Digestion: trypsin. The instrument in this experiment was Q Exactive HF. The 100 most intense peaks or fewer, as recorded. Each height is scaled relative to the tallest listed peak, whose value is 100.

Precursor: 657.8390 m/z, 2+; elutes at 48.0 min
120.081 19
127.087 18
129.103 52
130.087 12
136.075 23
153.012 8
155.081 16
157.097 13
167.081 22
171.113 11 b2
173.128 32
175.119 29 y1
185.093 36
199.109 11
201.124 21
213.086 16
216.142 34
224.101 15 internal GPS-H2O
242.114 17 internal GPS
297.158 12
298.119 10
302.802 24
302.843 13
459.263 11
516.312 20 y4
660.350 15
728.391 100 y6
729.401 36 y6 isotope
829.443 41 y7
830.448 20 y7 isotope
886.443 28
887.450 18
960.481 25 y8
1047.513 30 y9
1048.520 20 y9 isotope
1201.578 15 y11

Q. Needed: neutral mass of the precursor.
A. Neutral mass = 2 × (m/z − 1.00728) = 1313.663 Da.

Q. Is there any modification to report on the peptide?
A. No modifications to list.

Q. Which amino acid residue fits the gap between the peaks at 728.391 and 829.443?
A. Peak-to-peak difference 101.052; matches threonine (T), residue mass 101.048.

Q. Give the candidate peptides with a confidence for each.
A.
- IGPSMTPDELVR: 99%

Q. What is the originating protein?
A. Phospho-2-dehydro-3-deoxyheptonate aldolase (IFM60648_02483, A0ABQ0ZXI5, Aspergillus lentulus), residues 297 to 308; it is shared, with other genes numbering 3.